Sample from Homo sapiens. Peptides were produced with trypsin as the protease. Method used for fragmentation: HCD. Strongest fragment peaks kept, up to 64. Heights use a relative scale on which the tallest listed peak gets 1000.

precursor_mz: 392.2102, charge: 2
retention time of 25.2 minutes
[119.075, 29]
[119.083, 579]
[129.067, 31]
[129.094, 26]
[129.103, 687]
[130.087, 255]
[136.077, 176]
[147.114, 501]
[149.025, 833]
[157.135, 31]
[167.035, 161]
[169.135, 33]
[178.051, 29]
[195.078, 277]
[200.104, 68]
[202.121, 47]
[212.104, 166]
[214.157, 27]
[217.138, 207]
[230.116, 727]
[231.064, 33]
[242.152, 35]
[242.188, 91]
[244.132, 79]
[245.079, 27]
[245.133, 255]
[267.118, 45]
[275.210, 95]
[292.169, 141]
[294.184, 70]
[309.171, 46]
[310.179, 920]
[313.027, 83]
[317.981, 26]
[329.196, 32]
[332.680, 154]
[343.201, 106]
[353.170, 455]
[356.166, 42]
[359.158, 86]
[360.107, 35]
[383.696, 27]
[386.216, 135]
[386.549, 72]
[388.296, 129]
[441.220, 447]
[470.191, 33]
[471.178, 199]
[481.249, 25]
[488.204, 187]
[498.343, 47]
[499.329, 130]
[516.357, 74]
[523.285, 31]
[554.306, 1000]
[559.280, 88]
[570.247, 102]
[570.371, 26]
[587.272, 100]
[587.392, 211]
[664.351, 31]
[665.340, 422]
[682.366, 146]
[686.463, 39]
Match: TQIMYK [moderate, 80%]; TQLMYK [very low, 20%]
Assignments (top candidate):
| m/z | ion |
|---|---|
| 147.114 | y(1) +K |
| 310.179 | y(2) +Y |
| 441.220 | y(3) +M |
| 554.306 | y(4) +I |
| 682.366 | y(5) +Q |
| 230.116 | b(2) +TQ |
| 343.201 | b(3) +I |
| 129.103 | y(1)-H2O |
| 130.087 | y(1)-NH3 |
| 292.169 | y(2)-H2O |
| 665.340 | y(5)-NH3 |
| 212.104 | b(2)-H2O |
| 202.121 | a(2) |
| 383.696 | precursor-NH3^2 |
| 214.157 | internal-QI-CO |
| 217.138 | internal-IM-CO |
| 242.152 | internal-QI |
| 245.133 | internal-IM |
| 136.077 | immonium Y |